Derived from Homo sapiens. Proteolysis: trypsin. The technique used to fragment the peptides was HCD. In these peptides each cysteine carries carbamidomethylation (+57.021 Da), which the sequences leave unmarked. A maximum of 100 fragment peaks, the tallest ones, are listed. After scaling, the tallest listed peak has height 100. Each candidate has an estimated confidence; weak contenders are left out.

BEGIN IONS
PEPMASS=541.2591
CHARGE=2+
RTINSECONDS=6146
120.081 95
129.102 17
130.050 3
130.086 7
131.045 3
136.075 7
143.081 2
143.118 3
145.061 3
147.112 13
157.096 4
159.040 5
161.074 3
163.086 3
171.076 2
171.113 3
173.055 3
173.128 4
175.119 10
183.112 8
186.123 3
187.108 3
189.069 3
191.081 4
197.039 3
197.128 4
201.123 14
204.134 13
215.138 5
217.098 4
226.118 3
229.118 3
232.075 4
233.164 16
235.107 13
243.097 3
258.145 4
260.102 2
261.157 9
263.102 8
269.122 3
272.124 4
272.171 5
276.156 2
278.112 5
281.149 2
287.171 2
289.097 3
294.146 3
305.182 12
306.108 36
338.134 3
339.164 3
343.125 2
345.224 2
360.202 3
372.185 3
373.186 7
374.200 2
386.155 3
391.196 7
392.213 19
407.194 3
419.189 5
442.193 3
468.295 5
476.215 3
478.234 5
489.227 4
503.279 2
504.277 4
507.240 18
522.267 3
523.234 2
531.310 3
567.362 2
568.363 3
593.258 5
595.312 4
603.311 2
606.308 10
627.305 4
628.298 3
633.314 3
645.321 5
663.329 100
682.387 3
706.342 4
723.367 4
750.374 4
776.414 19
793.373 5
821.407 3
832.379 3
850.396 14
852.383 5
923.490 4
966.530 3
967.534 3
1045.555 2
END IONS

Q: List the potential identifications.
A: [Carbamyl]-DFIGVDSTGK
Estimated confidence: 99%

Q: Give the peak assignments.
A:
147.112	y1
204.134	y2
305.182	y3
392.213	y4
507.240	y5
606.308	y6
663.329	y7
776.414	y8
159.040	b1
306.108	b2
419.189	b3
476.215	b4
129.102	y1-18
130.086	y1-17
186.123	y2-18
187.108	y2-17
287.171	y3-18
374.200	y4-18
489.227	y5-18
645.321	y7-18
131.045	a1
278.112	a2
391.196	a3
143.118	IG-28 internal
157.096	GV internal
171.113	IG internal
233.164	FI-28 internal
261.157	FI internal
272.124	GVD internal
120.081	imm(F)

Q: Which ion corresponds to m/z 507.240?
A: m/z 507.240 corresponds to y5, i.e. the last 5 residues (DSTGK), charge 1+.

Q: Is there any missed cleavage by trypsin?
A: No.

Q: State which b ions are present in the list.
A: b1, b2, b3 and b4.